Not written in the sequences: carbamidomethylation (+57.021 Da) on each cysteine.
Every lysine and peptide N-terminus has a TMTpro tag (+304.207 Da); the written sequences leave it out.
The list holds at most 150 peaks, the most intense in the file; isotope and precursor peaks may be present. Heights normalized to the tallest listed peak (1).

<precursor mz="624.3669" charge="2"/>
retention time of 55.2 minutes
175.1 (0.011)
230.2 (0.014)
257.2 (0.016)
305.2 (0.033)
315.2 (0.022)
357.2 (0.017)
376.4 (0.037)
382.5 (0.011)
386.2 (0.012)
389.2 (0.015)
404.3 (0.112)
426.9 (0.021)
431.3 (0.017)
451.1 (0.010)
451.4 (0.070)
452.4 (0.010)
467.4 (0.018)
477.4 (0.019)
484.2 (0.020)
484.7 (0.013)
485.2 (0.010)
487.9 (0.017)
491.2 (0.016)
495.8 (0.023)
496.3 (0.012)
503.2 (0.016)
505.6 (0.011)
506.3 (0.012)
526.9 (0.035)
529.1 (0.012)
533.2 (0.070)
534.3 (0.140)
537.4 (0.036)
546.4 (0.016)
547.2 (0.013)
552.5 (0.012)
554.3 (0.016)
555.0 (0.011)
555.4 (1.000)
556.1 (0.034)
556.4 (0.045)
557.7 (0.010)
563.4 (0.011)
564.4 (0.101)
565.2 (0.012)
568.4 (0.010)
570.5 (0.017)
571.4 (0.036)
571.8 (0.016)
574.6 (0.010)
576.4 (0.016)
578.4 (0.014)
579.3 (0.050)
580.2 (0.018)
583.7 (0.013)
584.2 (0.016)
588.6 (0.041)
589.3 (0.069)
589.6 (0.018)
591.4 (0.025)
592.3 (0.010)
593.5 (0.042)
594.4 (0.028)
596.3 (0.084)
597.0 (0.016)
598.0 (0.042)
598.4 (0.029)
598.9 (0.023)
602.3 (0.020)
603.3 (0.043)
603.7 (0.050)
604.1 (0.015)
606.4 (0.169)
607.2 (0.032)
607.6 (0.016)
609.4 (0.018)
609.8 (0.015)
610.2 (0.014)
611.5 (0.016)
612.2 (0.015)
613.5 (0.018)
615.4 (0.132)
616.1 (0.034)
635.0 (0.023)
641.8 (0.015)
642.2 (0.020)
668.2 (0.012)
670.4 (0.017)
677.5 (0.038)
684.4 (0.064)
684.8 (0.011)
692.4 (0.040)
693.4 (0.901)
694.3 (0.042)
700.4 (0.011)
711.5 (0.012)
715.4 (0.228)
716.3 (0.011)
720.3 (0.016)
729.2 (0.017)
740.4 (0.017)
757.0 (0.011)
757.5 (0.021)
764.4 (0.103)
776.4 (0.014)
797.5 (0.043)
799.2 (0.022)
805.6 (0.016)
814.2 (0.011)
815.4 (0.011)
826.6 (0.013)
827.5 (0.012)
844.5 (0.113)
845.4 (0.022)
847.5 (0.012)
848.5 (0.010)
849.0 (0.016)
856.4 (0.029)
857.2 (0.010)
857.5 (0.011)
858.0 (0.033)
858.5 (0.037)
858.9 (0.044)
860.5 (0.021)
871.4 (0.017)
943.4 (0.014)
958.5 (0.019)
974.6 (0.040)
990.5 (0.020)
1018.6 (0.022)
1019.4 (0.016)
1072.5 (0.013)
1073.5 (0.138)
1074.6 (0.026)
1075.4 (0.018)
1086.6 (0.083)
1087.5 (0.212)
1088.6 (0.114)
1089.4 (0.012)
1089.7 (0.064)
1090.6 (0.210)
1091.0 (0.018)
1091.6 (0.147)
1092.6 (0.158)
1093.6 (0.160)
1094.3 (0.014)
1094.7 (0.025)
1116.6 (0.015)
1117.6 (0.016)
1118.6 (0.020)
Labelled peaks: 555.4 = y5 | 757.5 = y7 +SD | 844.5 = y8 +S | 404.3 = b1 +V | 693.4 = b4 +SSD | 764.4 = b5 +A | 974.6 = b7 +PL | 1073.5 = b8 +V | 537.4 = y5-H2O | 376.4 = a1 | 615.4 = precursor-H2O++ | 694.3 = b4 M+1 | 845.4 = y8 M+1 | 1074.6 = b8 M+1
Best match: VSSDAPLVR, very high, 99%
Calculated monoisotopic mass: 1246.7206 Da
Error: -1.1 ppm
Explained intensity: 38%
Bond coverage: 6 of 8
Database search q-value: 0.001
Protein: DNA replication and repair protein RecF (recF, A0A291QC93)
Residues: 54-62
Taxon: Streptomyces formicae
Measured neutral mass: 1246.719 Da
Residues the ladder does not order: S3-D4, P6-L7

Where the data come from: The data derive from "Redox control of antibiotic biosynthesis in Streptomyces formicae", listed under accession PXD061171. Sample from Streptomyces formicae. Sample details: material: whole-cell biomass; medium: SFM agar; time: 5 days growth. The sample was digested using trypsin. How were the spectra acquired? On Orbitrap Eclipse, using CID. Expect fragment mass errors of up to 0.5 m/z.